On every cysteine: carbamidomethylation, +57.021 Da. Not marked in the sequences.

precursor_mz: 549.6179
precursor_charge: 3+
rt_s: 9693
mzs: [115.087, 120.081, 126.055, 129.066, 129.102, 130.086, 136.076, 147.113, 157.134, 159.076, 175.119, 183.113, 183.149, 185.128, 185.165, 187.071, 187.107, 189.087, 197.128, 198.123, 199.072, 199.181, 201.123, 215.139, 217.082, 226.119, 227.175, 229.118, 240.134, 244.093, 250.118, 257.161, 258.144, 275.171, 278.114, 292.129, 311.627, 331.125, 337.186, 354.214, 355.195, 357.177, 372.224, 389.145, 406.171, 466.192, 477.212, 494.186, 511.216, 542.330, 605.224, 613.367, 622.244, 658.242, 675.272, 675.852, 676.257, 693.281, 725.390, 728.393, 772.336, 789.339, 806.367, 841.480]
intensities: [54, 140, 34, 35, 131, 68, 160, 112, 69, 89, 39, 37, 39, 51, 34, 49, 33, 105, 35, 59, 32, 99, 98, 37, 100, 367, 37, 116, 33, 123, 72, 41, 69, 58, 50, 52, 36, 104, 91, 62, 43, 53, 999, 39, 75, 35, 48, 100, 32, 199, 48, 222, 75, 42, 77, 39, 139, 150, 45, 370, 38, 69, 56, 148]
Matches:
1. SENYQALLDAGLPQK, probability 0.99
Formula: C72H115N19O25
Explained intensity: 86%
Bonds covered: 12 of 14
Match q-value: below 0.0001
Protein: Heterogeneous nuclear ribonucleoprotein R (hnrnpr, Q7SZC9)
Position in protein: 26-40
Organism: Danio rerio
Residues the ladder does not order: S1-E2, G11-L12
Interpreted peaks: y1 (147.11), y2 (275.17), y3 (372.22), y5 (542.33), y6 (613.37), y7 (728.39), y8 (841.48), b2 (217.08), b3 (331.13), b4 (494.19), b5 (622.24), b6 (693.28), b7 (806.37), y1-18 (129.10), y1-17 (130.09), y2-18 (257.16), y2-17 (258.14), y3-18 (354.21), y3-17 (355.20), b2-18 (199.07), b5-17 (605.22), b6-18 (675.27), b6-17 (676.26), b7-17 (789.34), a2 (189.09), a4 (466.19), internal-AG (129.07), internal-AL-28 (157.13), internal-DA-28 (159.08), internal-AL (185.13), internal-DA (187.07), internal-PQ-28 (198.12), internal-LL-28 (199.18), internal-LD-28 (201.12), internal-PQ (226.12), internal-LL (227.18), internal-LD (229.12), internal-EN (244.09), internal-NY-28 (250.12), internal-NY (278.11), internal-YQ (292.13), internal-LDAG (357.18), internal-NYQ (406.17), internal-NYQA (477.21), Y immonium (136.08)

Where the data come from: Organism of origin: Danio rerio. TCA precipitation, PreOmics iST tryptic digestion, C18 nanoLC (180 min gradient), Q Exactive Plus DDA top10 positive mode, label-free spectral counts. Experimental condition: material: whole brain homogenate. The protease here was trypsin.